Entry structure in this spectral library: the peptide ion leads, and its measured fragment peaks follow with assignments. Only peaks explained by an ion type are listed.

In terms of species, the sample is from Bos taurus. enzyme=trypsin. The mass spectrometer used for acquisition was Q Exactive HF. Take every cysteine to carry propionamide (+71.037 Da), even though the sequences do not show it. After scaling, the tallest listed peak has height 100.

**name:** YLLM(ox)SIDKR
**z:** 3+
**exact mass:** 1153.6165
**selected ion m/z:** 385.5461
#mass;I [%];Annotation
86.097;69;Imm-L/I
136.076;100;Imm-Y
175.118;49;y1
249.160;31;a2
303.213;30;y2
383.202;12;y6^2+
407.743;20;y7-CH4SO^2+
439.741;20;y7^2+
618.356;15;y5
Estimated confidence: high

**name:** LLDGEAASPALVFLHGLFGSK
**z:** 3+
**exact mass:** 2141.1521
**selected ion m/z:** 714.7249
#mass;I [%];Annotation
159.077;3;internal AS
169.097;6;internal PA
173.055;7;internal DG
187.071;6;internal GE
199.180;100;a2
201.086;6;internal EA
227.175;31;b2
229.119;5;internal LD
230.113;6;internal AAS
256.130;8;internal ASP
258.108;10;internal GEA
282.181;10;internal PAL
284.089;3;internal DGE-H2O
286.138;3;internal LDG
291.166;8;y3
302.098;21;internal DGE
327.167;4;internal AASP
329.144;4;internal GEAA
342.201;8;b3
369.213;5;internal SPAL
373.135;19;internal DGEA
381.248;6;internal PALV
429.743;4;y8^2+
438.232;9;y4
551.319;4;y5
608.340;25;y6
693.399;33;y13^2+
736.916;21;y14^2+
745.396;30;y7
772.433;9;y15^2+
807.956;11;y16^2+
858.479;19;y8
900.977;3;y18^2+
901.486;5;y18^2+ iso1
949.501;4;y19-H2O^2+
958.498;6;y19^2+
958.999;10;y19^2+ iso1
1005.549;41;y9
1104.615;31;y10
1217.690;12;y11
1288.732;6;y12
1385.792;40;y13
1472.833;15;y14
Estimated confidence: high